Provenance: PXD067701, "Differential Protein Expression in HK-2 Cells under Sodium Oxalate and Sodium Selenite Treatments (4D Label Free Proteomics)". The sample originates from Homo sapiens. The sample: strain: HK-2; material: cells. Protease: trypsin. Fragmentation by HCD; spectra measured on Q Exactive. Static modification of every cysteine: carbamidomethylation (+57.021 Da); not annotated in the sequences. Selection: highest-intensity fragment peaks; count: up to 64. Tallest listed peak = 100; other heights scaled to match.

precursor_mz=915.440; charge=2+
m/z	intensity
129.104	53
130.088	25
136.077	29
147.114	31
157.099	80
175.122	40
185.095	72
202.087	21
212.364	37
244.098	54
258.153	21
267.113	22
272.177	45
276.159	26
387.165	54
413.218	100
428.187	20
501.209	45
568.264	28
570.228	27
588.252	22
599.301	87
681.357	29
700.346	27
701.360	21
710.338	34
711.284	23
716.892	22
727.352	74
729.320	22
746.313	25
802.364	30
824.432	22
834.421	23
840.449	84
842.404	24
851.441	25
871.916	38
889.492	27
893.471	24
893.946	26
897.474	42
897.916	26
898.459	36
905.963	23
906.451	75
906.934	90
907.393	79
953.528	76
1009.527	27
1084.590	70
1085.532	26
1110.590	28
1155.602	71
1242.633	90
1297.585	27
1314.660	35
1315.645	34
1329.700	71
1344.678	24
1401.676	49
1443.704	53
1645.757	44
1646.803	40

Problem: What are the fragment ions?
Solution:
y1-H2O 129.104
y1-NH3 130.088
y1 147.114
a2 157.099
b2 185.095
y2 276.159
y3 413.218
b6-H2O 570.228
y4 599.301
y5-NH3 710.338
y5 727.352
b8 746.313
y6 840.449
y15(2+) 871.916
parent-NH3(2+) 906.934
y7 953.528
y8 1084.590
y9 1155.602
y10 1242.633
y12 1443.704
y14 1645.757

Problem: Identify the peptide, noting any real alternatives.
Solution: SPSDNSSAMLLQWHEK
Posterior probability: 99%
Competing matches: -

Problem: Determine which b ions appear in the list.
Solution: b2 and b8.